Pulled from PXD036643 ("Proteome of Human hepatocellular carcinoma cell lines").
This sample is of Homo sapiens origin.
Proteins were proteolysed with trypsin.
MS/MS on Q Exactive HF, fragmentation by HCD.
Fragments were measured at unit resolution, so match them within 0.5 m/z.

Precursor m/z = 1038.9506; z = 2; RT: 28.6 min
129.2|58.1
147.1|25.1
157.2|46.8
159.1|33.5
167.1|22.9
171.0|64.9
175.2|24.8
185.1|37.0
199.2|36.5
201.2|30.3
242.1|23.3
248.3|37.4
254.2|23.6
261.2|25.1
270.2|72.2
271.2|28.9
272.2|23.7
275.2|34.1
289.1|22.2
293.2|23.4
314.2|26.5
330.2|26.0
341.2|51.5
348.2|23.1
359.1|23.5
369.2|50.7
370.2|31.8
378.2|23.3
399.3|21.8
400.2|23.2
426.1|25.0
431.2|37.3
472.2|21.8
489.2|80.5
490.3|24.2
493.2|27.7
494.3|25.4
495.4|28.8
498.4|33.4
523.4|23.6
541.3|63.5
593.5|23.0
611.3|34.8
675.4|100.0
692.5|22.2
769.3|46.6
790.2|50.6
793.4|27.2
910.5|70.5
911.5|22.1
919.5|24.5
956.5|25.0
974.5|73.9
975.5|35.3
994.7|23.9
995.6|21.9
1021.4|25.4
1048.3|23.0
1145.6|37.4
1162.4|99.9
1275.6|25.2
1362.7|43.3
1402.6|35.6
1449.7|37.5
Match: SATPSPSSSINEEDADEANR (prob. 0.99)
Modifications: none
Explained intensity: 36%
Bond coverage: 13 of 19
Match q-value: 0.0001
Organism: Homo sapiens
Residues whose order the peaks leave open: S1-A2, T3-P6, A15-D16, E17-A18
Fragment matches: y1-H2O = 157.2, b2 = 159.1, y1 = 175.2, b3-H2O = 242.1, y2 = 289.1, b5-H2O = 426.1, y4-NH3 = 472.2, y4 = 489.2, y4 isotope = 490.3, b6-H2O = 523.4, b6 = 541.3, y6 = 675.4, y7 = 790.2, y8 = 919.5, y9 = 1048.3, y10 = 1162.4, y11 = 1275.6, y12 = 1362.7, b14 = 1402.6, y13 = 1449.7